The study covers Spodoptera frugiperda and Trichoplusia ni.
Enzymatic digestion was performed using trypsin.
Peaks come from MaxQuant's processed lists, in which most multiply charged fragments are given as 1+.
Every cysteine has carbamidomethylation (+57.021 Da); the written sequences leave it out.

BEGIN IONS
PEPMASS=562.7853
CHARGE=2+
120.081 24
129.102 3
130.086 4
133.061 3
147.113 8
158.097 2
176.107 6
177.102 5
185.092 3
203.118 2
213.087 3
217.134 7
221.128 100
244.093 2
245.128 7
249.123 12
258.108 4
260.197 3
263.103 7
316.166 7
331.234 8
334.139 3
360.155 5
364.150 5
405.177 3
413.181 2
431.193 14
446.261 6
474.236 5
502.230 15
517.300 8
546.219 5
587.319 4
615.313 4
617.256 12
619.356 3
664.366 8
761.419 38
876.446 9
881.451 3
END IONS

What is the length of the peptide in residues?
Peptide length = 10 residues.

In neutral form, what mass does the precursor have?
1123.556 Da = 2 × (m/z − 1.00728).

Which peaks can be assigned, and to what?
120.081 imm F; 129.102 y1-H2O; 130.086 y1-NH3; 147.113 y1; 185.092 int. DP-CO; 213.087 int. DP; 217.134 int. PF-CO; 221.128 a2; 245.128 int. PF; 249.123 b2; 258.108 int. ADA; 260.197 y2; 263.103 int. FD; 316.166 int. PFA; 331.234 y3; 334.139 int. FAD; 360.155 int. FDP; 364.150 b3; 405.177 int. FADA; 431.193 int. DPFA; 446.261 y4; 502.230 int. PFADA; 517.300 y5; 615.313 int. PFADAI; 664.366 y6; 761.419 y7; 876.446 y8

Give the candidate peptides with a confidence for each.
- TFDPFADAIK, 99%

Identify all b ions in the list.
b2 and b3.

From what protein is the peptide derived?
Eukaryotic translation initiation factor eIF1 (LOC118278568, A0A2H1W5E9, Spodoptera frugiperda), residues 8 to 17.

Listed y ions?
y1, y2, y3, y4, y5, y6, y7 and y8.